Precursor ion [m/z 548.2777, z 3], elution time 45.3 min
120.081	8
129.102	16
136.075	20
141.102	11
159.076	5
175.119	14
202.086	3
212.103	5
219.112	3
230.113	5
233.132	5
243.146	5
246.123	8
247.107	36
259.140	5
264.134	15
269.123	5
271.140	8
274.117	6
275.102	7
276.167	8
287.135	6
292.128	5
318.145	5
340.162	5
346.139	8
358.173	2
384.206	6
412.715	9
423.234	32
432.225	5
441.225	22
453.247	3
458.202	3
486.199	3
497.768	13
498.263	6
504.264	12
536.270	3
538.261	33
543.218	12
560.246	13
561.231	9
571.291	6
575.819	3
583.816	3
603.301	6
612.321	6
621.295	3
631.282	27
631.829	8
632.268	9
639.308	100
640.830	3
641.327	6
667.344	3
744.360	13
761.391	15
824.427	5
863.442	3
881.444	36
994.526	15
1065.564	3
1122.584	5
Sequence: QYAGTGALK[GG]TDFTR
Estimated probability: 99%
Alternative assignments: none
Mods: a diglycine remnant of ubiquitin on K9
Molecular formula: C71H111N21O24
Theoretical neutral mass: 1641.8111 Da
Precursor error: +0.1 ppm
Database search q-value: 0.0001
Source protein: Phosphatidylinositol-3-phosphatase SAC1 (Sacm1l, Q9EP69)
Protein's organism: Mus musculus
Precursor neutral mass: 1641.811 Da
Residues the ladder does not order: Q1-Y2
Assignments: 175.12 [y1]; 276.17 [y2]; 423.23 [y3]; 538.26 [y4]; 639.31 [y5]; 881.44 [y6]; 441.23 [y6(2+)]; 994.53 [y7]; 497.77 [y7(2+)]; 1065.56 [y8]; 1122.58 [y9]; 612.32 [y10(2+)]; 640.83 [y11(2+)]; 292.13 [b2]; 259.14 [y2-NH3]; 621.30 [y5-H2O]; 863.44 [y6-H2O]; 432.23 [y6-H2O(2+)]; 631.83 [y11-H2O(2+)]; 667.34 [y12-H2O(2+)]; 274.12 [b2-H2O]; 275.10 [b2-NH3]; 346.14 [b3-NH3]; 560.25 [b6-H2O]; 561.23 [b6-NH3]; 631.28 [b7-H2O]; 632.27 [b7-NH3]; 744.36 [b8-H2O]; 264.13 [a2]; 159.08 [internal-GT]; 212.10 [internal-AGT-H2O]; 230.11 [internal-AGT]; 287.14 [internal-AGTG]; 120.08 [imm(F)]; 136.08 [imm(Y)]

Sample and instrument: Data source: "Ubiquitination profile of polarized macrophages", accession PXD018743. The sample material stems from Mus musculus. Recorded for this sample: material: macrophages; treatment: vehicle (PBS); extract: K-ε-GG ubiquitin remnant peptide enrichment. Proteins were proteolysed with trypsin. For these measurements the instrument was Q Exactive and fragmentation was done by HCD.